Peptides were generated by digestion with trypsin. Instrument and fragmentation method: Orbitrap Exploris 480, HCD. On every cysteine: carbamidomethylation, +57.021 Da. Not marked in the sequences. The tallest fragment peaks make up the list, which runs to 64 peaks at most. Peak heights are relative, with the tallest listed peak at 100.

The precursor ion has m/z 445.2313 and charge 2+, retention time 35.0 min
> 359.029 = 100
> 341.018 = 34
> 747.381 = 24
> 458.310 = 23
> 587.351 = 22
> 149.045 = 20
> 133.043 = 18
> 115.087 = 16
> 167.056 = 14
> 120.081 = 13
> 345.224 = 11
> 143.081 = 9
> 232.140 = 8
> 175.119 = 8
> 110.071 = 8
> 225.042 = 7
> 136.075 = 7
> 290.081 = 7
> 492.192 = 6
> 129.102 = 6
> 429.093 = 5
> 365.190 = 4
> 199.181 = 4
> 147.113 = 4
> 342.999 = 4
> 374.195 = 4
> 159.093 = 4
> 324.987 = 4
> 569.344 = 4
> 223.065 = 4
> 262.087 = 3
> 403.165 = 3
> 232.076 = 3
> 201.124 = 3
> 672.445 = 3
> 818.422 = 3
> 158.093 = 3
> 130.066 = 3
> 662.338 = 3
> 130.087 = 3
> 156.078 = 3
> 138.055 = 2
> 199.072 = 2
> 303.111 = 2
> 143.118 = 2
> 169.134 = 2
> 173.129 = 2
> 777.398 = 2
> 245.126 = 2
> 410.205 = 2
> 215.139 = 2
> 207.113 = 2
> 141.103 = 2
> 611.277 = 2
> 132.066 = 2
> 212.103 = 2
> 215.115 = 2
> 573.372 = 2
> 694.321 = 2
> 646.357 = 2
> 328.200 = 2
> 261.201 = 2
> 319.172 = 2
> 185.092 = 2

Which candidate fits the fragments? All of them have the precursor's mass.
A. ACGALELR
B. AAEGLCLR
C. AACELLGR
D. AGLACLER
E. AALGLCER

Answer: C

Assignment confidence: almost certain
Peaks accounted for: {"175.12": "y(1)", "232.14": "y(2)", "345.22": "y(3)", "458.31": "y(4)", "587.35": "y(5)", "747.38": "y(6)", "374.20": "y(6)++", "818.42": "y(7)", "143.08": "b(2)", "303.11": "b(3)", "158.09": "y(1)-NH3", "215.12": "y(2)-NH3", "328.20": "y(3)-NH3", "569.34": "y(5)-H2O", "365.19": "y(6)-H2O++", "115.09": "a(2)", "403.17": "internal CEL", "133.04": "Imm-C(cam)"}